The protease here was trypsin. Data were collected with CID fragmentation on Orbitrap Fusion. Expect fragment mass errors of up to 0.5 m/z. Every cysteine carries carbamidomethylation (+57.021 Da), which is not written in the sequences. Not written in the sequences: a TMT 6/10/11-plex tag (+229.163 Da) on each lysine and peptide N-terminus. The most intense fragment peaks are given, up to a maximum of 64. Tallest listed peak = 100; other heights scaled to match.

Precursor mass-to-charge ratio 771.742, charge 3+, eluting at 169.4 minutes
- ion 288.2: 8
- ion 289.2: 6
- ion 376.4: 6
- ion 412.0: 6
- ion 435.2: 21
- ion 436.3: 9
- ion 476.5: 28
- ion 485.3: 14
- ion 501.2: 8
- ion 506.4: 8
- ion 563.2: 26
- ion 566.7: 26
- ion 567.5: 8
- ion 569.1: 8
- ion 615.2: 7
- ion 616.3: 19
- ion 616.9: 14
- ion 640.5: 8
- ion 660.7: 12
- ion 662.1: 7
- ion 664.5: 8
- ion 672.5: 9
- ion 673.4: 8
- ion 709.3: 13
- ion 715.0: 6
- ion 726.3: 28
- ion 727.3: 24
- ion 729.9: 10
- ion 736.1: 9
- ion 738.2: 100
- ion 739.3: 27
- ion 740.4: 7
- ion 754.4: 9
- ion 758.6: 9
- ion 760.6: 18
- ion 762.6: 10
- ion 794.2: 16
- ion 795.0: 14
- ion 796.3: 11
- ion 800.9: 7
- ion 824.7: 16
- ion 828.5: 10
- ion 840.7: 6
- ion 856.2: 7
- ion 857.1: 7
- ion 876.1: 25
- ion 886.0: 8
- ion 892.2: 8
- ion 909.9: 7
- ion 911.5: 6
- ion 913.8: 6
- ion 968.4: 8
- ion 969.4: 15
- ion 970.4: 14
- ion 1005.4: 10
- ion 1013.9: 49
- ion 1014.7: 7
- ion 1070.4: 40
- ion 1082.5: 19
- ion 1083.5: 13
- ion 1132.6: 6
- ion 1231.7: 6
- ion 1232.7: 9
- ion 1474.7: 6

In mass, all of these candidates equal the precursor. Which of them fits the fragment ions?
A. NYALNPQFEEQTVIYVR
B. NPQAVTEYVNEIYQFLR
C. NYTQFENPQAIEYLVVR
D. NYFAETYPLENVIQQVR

Choice B (NPQAVTEYVNEIYQFLR). Matched fragment ions of the b and y series: 2 for A, 15 for B, 1 for C and 3 for D.

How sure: confident, 99%
Explained peaks: 288.2 (y2), 435.2 (y3), 563.2 (y4), 726.3 (y5), 968.4 (y7), 1082.5 (y8), 969.4 (b7), 1132.6 (b8), 566.7 (b8(2+)), 1231.7 (b9), 616.3 (b9(2+)), 1474.7 (b11), 738.2 (b11(2+)), 794.2 (b12(2+)), 876.1 (b13(2+)), 1013.9 (b15(2+)), 1070.4 (b16(2+)), 709.3 (y5-NH3), 828.5 (y13-H2O(2+)), 1083.5 (y8 isotope)